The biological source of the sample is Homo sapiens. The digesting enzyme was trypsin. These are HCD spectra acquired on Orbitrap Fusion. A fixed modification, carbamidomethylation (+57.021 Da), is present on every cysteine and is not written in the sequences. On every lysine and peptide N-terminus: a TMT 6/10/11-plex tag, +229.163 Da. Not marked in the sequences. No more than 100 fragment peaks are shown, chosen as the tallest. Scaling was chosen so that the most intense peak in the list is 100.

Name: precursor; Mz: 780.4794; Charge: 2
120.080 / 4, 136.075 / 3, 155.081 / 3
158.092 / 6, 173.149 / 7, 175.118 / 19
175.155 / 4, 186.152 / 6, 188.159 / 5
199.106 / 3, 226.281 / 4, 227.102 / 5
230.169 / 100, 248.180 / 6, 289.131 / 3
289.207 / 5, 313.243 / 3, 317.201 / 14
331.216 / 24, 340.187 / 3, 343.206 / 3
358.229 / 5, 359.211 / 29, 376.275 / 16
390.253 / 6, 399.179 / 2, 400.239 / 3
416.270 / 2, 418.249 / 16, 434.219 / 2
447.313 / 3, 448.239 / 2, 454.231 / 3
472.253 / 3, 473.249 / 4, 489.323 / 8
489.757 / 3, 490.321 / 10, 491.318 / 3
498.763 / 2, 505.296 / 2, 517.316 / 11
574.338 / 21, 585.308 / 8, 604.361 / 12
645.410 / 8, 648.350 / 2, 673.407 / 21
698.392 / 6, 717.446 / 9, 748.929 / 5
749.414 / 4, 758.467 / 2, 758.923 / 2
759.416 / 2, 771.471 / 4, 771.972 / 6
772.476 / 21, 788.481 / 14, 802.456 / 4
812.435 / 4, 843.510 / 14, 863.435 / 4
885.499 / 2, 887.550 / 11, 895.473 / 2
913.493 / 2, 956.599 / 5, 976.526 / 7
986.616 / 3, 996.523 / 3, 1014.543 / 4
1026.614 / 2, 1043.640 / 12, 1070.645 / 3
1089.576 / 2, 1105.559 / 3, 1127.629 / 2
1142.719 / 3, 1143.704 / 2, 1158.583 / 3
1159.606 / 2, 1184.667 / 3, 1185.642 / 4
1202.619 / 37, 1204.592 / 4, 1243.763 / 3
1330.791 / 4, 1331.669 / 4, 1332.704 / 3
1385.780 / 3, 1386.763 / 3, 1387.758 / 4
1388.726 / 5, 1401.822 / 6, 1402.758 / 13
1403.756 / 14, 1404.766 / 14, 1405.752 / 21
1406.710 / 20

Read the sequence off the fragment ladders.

Precursor neutral mass is 1558.944 Da (m/z 780.4794, charge state 2+).

y ions, from the C-terminus, starting at water plus a proton (19.018):
y1 376.275: +357.257 = K(+229.16)
y2 490.321: +114.046 = N
y3 604.361: +114.040 = N
y4 717.446: +113.085 = L/I
y5 788.481: +71.035 = A
y6 887.550: +99.069 = V
y7 986.616: +99.066 = V
y8 1043.640: +57.024 = G
y9 1142.719: +99.079 = V
y10 1243.763: +101.044 = T
From the final y ion to the whole peptide (MH+): 316.19 = S with the terminal +229.16

In the b series, reading runs from the N-terminus and begins at a proton (1.007):
b1 317.201: +316.194 = S with the terminal +229.16
b2 418.249: +101.048 = T
b3 517.316: +99.067 = V
b4 574.338: +57.022 = G
b5 673.407: +99.069 = V
b6 772.476: +99.069 = V
b7 843.510: +71.034 = A
b8 956.599: +113.089 = L/I
b9 1070.645: +114.046 = N
Step from the final b ion to the whole peptide (MH+ - H2O): 471.30 = perhaps K(+229.16) + N (order unknown)

The matched peptide reads STVGVVALNNK and has a calculated mass of 1558.945 Da. These steps cannot tell L from I.

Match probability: 99%
Peak assignments: 376.28 -> y1+, 490.32 -> y2+, 604.36 -> y3+, 717.45 -> y4+, 788.48 -> y5+, 887.55 -> y6+, 986.62 -> y7+, 1043.64 -> y8+, 1142.72 -> y9+, 1243.76 -> y10+, 317.20 -> b1+, 418.25 -> b2+, 517.32 -> b3+, 574.34 -> b4+, 673.41 -> b5+, 772.48 -> b6+, 843.51 -> b7+, 956.60 -> b8+, 1070.65 -> b9+, 1184.67 -> b10+, 1026.61 -> y8-NH3+, 400.24 -> b2-H2O+, 289.21 -> a1+, 390.25 -> a2+, 489.32 -> a3+, 645.41 -> a5+, 771.47 -> precursor-H2O++, 771.97 -> precursor-NH3++, 230.17 -> cleaved tag